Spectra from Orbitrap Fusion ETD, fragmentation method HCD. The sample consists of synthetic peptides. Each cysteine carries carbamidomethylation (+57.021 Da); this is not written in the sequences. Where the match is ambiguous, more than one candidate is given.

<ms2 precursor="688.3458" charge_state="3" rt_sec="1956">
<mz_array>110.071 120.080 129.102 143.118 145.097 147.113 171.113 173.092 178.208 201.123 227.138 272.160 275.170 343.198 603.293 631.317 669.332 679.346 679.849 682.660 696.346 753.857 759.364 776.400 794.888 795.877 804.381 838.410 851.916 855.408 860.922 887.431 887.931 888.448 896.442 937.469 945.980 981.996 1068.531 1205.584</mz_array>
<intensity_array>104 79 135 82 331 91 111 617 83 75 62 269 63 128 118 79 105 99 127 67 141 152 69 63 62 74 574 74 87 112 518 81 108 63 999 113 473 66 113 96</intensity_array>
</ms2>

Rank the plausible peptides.
TAVALTDSVHNVWHQEAGK (very likely)

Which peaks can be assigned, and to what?
110.07 [Imm-H] | 129.10 [y1-H2O] | 143.12 [int AV-CO] | 145.10 [a2] | 147.11 [y1] | 171.11 [int AV] | 173.09 [b2] | 272.16 [b3] | 275.17 [y3] | 343.20 [b4] | 603.29 [y10++] | 669.33 [y6] | 696.35 [y12++] | 753.86 [y13++] | 804.38 [y14++] | 851.92 [y15-H2O++] | 855.41 [y7] | 860.92 [y15++] | 887.43 [y16-H2O++] | 887.93 [y16-NH3++] | 896.44 [y16++] | 945.98 [y17++] | 1068.53 [y9] | 1205.58 [y10]

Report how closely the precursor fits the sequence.
Compared with the calculated m/z (688.3483), the error amounts to -3.7 ppm.

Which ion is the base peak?
That peak, m/z 896.442, is y16++: the last 16 residues (ALTDSVHNVWHQEAGK), charge 2+.

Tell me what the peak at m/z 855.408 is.
The ion observed at m/z 855.408 is y7. It represents the last 7 residues (WHQEAGK), charge 1+.